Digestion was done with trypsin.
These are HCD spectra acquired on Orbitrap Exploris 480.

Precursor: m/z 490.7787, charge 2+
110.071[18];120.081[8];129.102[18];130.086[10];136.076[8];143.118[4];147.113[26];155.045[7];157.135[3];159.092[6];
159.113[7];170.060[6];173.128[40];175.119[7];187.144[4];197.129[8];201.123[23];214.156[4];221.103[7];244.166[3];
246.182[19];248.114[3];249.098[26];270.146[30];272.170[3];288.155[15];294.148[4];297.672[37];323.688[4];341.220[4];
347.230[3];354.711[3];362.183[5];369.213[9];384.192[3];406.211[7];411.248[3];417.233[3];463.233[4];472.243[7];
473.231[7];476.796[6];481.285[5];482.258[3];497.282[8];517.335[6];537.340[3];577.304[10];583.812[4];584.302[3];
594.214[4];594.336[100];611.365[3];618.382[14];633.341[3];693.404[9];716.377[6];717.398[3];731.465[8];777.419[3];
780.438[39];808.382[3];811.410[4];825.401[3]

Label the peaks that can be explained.
ion	m/z
a_2	173.128
y_1	175.119
int. VP	197.129
b_2	201.123
b_3-H2O	270.146
y_2	272.170
b_3	288.155
y_5^2	297.672
b_4-H2O	369.213
y_4	497.282
y_5-NH3	577.304
y_5	594.336
y_6	693.404
y_7	780.438

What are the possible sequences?
SLSVPPQPR (high, 99%)

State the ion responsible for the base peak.
m/z 594.336 = y_5; the last 5 residues (PPQPR), charge 1+.

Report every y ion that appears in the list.
y1, y2, y4, y5, y6 and y7.

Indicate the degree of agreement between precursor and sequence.
Error -2.3 ppm vs. calculated m/z 490.7798.

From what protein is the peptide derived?
Unconventional myosin-XVIIIa (Myo18a, A0A4Y5WWJ7), residues 2188 to 2196.